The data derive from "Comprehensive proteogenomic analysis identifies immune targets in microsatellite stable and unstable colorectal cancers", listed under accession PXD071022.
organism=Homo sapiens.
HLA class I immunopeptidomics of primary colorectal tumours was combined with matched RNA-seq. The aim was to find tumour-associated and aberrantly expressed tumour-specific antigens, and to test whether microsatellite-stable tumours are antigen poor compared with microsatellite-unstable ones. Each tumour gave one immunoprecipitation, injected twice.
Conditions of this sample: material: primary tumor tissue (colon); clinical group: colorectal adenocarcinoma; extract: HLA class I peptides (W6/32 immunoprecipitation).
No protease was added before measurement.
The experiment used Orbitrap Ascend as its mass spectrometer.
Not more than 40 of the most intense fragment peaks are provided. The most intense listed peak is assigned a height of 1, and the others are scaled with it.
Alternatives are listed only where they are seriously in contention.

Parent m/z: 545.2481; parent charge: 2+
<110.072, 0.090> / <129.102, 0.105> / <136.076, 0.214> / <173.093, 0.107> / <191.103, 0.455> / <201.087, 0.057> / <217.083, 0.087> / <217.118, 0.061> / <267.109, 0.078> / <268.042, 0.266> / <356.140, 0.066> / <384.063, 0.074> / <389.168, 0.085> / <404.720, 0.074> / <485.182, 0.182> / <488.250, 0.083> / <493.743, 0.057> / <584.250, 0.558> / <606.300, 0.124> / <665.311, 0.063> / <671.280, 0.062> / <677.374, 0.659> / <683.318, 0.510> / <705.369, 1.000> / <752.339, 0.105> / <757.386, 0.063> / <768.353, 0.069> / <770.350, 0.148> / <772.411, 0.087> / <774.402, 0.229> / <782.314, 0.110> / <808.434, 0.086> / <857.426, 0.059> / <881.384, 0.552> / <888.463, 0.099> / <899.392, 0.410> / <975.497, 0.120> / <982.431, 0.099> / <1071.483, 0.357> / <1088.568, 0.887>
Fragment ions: [(110.072, "Imm-H"), (173.093, "y2-H2O"), (191.103, "y2"), (356.140, "b3"), (389.168, "y4-H2O"), (485.182, "b4"), (584.250, "b5"), (665.311, "b6-H2O"), (683.318, "b6"), (752.339, "b7-H2O"), (770.350, "b7"), (881.384, "b8-H2O"), (899.392, "b8"), (982.431, "b9-H2O")]
Proposed sequence: MSHEVVSETA
Confidence: near certain
Close rivals: -
Modified residues: none; Molecular formula: C44H72N12O18S; Calculated monoisotopic mass: 1088.4808 Da; Precursor error: +0.8 ppm; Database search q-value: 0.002; Protein's organism: Homo sapiens